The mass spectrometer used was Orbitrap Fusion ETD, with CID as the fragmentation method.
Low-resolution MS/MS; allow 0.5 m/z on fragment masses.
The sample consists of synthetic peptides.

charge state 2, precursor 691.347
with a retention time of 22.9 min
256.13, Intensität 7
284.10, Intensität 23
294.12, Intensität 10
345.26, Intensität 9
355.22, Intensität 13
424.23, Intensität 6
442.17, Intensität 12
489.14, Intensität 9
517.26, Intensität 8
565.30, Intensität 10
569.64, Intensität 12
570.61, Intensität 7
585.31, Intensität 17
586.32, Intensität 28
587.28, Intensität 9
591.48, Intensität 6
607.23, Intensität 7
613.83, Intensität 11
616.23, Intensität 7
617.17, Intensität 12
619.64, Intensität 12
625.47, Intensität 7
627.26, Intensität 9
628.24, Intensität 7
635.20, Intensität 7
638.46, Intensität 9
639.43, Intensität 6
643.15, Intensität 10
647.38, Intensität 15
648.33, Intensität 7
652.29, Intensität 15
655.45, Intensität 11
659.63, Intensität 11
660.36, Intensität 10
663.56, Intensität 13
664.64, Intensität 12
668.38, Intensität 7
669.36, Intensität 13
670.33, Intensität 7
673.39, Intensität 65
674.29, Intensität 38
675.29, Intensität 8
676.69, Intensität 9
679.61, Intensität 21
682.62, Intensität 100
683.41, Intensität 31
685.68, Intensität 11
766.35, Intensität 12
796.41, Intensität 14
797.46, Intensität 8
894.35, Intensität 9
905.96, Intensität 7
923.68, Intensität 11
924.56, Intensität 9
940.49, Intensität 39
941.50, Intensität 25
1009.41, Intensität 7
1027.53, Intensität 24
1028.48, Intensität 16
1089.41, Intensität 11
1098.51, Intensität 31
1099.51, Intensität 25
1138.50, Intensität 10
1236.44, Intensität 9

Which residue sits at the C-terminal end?
K = lysine.

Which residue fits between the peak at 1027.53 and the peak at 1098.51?
Spacing 70.98 -> alanine (A), residue mass 71.04.

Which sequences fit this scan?
PWASPEQPGSPTK, probable

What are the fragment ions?
345.26 -> y3; 489.14 -> y5; 586.32 -> y6; 940.49 -> y9; 1027.53 -> y10; 1098.51 -> y11; 284.10 -> b2; 355.22 -> b3; 442.17 -> b4; 668.38 -> b6; 796.41 -> b7; 424.23 -> b4-H2O; 256.13 -> a2; 682.62 -> precursor-H2O++; 587.28 -> y6 13C; 797.46 -> b7 13C; 941.50 -> y9 13C; 1028.48 -> y10 13C; 1099.51 -> y11 13C